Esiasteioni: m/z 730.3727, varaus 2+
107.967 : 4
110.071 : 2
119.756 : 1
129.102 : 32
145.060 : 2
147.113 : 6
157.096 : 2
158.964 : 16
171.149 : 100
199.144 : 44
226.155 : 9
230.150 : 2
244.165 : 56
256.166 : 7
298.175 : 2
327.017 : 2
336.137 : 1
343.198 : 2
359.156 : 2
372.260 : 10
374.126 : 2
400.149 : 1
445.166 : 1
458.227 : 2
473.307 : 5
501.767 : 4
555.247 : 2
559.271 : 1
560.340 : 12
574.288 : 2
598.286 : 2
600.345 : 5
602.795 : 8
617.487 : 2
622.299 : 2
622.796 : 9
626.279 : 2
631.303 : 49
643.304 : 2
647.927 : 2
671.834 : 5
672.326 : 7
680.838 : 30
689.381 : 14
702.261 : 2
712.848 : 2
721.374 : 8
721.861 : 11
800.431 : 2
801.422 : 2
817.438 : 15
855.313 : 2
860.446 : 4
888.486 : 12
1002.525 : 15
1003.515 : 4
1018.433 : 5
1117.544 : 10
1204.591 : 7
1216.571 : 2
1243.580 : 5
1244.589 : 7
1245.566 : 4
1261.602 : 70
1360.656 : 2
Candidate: VVGSDNAQESTKPK
Confidence: 0.99
Competing matches: nothing close
Mods: none
Explained intensity: 89%
Order not fixed by the main ion series: none
Matched peaks: a2 = 171.149; y12 = 1261.602; y2 = 244.165; y12 2+ = 631.303; b2 = 199.144; y1-H2O = 129.102; y13 2+ = 680.838; y7 = 817.438; y9 = 1002.525; y6 = 689.381; y8 = 888.486; y5 = 560.340; precursor-NH3 2+ = 721.861; y10 = 1117.544; y3 = 372.260; y2-H2O = 226.155; y12-NH3 2+ = 622.796; precursor-H2O 2+ = 721.374; y11 2+ = 602.795; y12-NH3 = 1244.589; y11 = 1204.591; b3 = 256.166; y13-NH3 2+ = 672.326; y1 = 147.113; y4 = 473.307; y12-H2O = 1243.580; y13-H2O 2+ = 671.834; y9 2+ = 501.767; b12 = 1216.571; y12-H2O 2+ = 622.299; int VGSD = 359.156; int GS = 145.060; b6-NH3 = 555.247; int TK = 230.150; b4 = 343.198; b5 = 458.227; y13 = 1360.656; b7 = 643.304; int VG = 157.096; b7-NH3 = 626.279; y10 2+ = 559.271

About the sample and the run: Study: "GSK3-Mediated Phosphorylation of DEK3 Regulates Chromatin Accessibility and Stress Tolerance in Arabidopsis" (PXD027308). Taxonomy: Arabidopsis thaliana. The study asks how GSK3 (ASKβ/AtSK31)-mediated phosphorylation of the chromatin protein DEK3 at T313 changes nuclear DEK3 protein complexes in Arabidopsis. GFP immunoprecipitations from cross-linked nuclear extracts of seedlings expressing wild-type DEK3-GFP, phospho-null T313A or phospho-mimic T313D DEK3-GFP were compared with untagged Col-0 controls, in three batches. 10-day-old seedlings formaldehyde cross-linked; nuclei isolated, chromatin sonicated; anti-GFP immunoprecipitation; glycine elution, trypsin digestion; nanoLC (UltiMate 3000, 2 h gradient) on Q Exactive. Sample conditions: material: seedling nuclei; time: 10 days old; genotype: DEK3-GFP wild type; treatment: GFP immunoprecipitation; extract: anti-GFP pull-down of cross-linked nuclear extract. Proteolytic enzyme: trypsin. Instrument and fragmentation method: Q Exactive, HCD.